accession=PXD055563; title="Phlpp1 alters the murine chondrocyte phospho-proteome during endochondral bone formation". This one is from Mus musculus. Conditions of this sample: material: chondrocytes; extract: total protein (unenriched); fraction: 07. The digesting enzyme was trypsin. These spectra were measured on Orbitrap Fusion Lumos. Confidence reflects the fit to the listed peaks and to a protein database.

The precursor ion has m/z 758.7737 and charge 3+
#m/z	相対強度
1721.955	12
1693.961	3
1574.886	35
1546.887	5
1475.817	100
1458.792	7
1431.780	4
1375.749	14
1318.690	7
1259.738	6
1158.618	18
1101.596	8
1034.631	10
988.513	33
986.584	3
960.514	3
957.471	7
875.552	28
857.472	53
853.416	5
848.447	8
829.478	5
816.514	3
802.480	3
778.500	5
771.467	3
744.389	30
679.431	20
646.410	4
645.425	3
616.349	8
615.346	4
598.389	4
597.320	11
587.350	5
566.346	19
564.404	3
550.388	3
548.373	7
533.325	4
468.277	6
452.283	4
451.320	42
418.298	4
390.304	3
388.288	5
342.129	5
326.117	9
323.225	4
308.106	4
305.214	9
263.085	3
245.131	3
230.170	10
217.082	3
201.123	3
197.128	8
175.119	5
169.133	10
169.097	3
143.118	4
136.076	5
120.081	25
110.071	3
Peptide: [+304.2071]-YEFLMLGIQPVIDK[+304.2071]
Confidence in the match: 0.99
PTMs: a TMTpro tag on the N-terminus and a TMTpro tag on K14
Elemental formula: C95[13C]14H174N18[15N]4O27S
Calculated mass: 2273.2991 Da
Precursor error: +0.1 ppm
Explained intensity: 50%
Stretches of unproven order: I8-Q9
Peak identities:
mz,ion
120.081,immonium F
136.076,immonium Y
169.133,int(PV-28)
197.128,int(PV)
245.131,int(LM)
305.214,cleaved tag
451.320,y1
468.277,b1
566.346,y2
597.320,b2
679.431,y3
744.389,b3
778.500,y4
829.478,a4
857.472,b4
875.552,y5
960.514,a5
986.584,y6-17
988.513,b5
1101.596,b6
1158.618,b7